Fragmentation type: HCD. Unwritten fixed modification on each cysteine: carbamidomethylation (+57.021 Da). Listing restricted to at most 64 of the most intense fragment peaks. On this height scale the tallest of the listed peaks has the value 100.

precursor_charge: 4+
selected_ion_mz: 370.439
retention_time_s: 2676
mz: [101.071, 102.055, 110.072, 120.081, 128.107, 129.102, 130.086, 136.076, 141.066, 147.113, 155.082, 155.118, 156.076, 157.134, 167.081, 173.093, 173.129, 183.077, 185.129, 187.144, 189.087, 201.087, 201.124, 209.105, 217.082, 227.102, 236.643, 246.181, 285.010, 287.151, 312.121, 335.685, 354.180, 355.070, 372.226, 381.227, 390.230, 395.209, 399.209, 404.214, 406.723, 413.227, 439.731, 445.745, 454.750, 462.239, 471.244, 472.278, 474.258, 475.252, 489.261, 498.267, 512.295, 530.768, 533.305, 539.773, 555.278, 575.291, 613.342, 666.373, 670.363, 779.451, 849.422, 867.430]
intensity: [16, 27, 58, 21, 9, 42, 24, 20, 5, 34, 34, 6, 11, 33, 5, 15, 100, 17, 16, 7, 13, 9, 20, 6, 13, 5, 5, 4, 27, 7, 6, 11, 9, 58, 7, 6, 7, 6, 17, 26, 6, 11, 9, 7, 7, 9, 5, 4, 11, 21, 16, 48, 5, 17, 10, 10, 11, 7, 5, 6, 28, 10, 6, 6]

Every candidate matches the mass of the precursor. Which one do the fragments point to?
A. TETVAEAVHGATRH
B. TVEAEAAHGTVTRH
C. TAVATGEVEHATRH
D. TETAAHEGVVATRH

Answer: B
The b and y ions that match come to 2 for A, 12 for B, 4 for C and 2 for D.

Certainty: 99%
Fragment annotation: imm. E (102.055), imm. H (110.072), y1 (156.076), a2 (173.129), b2 (201.124), y6^2 (335.685), y7^2 (404.214), y3 (413.227), y8^2 (439.731), y9^2 (475.252), y4 (512.295), y10-18^2 (530.768), y10^2 (539.773), y11^2 (575.291), y5 (613.342), y6 (670.363)